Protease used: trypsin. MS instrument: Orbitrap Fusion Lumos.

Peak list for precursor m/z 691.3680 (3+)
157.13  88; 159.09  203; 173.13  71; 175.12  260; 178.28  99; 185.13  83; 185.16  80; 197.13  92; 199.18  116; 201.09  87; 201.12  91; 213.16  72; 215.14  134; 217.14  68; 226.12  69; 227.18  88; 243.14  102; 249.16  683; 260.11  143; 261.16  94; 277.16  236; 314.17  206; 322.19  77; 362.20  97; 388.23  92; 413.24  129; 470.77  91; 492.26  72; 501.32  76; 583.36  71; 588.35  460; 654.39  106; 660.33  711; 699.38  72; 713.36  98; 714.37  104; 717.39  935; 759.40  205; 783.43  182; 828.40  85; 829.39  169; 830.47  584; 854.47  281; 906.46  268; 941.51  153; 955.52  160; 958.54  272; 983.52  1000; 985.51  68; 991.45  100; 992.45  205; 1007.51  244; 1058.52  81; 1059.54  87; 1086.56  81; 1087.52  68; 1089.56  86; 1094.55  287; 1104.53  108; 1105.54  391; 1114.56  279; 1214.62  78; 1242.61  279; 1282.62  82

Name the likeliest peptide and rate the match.
LAARLEEAEMQIESLNVR
Posterior probability: 99%

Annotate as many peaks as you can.
a2 = 157.13, SL-CO internal = 173.13, y1 = 175.12, b2 = 185.13, EA internal = 201.09, SL internal = 201.12, LE-CO internal = 215.14, LE internal = 243.14, MQ internal = 260.11, y3 = 388.23, y8-H2O++ = 470.77, b9++ = 492.26, y4 = 501.32, y5 = 588.35, b6 = 654.39, y6-H2O = 699.38, y6 = 717.39, b7 = 783.43, y7 = 830.47, b8 = 854.47, y8-NH3 = 941.51, a9 = 955.52, y8 = 958.54, b9 = 983.52, a10 = 1086.56, y9 = 1089.56, b10 = 1114.56, a11 = 1214.62, b11 = 1242.61
Probable second peptide in the scan: YILYDFGFTNK (2+, m/z 690.85): b2 = 277.16, y3 = 362.20, y6 = 713.36, y7 = 828.40, y8 = 991.45, y9 = 1104.53